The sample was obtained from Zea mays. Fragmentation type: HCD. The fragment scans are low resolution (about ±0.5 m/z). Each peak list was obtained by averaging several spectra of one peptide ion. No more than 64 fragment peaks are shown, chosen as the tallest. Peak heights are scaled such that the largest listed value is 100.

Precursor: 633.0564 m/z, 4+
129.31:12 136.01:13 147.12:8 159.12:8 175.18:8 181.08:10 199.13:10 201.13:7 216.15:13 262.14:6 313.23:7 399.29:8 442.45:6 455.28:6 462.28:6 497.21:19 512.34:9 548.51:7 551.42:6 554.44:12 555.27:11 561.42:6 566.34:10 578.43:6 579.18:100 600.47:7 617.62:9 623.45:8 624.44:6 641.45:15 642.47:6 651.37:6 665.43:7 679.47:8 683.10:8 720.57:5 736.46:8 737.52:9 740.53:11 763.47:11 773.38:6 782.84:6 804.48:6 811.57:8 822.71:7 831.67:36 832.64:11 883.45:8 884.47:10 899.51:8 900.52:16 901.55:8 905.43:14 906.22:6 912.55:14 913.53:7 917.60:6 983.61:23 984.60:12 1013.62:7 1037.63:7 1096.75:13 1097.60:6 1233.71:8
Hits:
  SQSSN(deam)DTFPTVMHIATAVEIHSR (very strong)
Mods: deamidation on N5; Molecular formula: C107H169N31O38S; Calculated mass: 2528.1966 Da; Intensity explained: 36%; Bond coverage: 15 of 22
Annotated peaks:
129.31 12 unassigned
136.01 13 unassigned
147.12 8 unassigned
159.12 8 unassigned
175.18 8 y1
181.08 10 unassigned
199.13 10 b2-NH3
201.13 7 unassigned
216.15 13 b2
262.14 6 y2
313.23 7 unassigned
399.29 8 y3
442.45 6 unassigned
455.28 6 unassigned
462.28 6 unassigned
497.21 19 unassigned
512.34 9 y4
548.51 7 unassigned
551.42 6 unassigned
554.44 12 unassigned
555.27 11 unassigned
561.42 6 unassigned
566.34 10 unassigned
578.43 6 unassigned
579.18 100 unassigned
600.47 7 unassigned
617.62 9 y11++
623.45 8 y5-H2O
624.44 6 unassigned
641.45 15 y5
642.47 6 y5 M+1
651.37 6 unassigned
665.43 7 unassigned
679.47 8 unassigned
683.10 8 y12++
720.57 5 unassigned
736.46 8 unassigned
737.52 9 unassigned
740.53 11 y6
763.47 11 unassigned
773.38 6 unassigned
782.84 6 unassigned
804.48 6 unassigned
811.57 8 y7
822.71 7 unassigned
831.67 36 y15++
832.64 11 unassigned
883.45 8 unassigned
884.47 10 unassigned
899.51 8 unassigned
900.52 16 unassigned
901.55 8 unassigned
905.43 14 y16++
906.22 6 unassigned
912.55 14 y8
913.53 7 y8 M+1
917.60 6 unassigned
983.61 23 y9
984.60 12 y9 M+1
1013.62 7 unassigned
1037.63 7 unassigned
1096.75 13 y10
1097.60 6 y10 M+1
1233.71 8 y11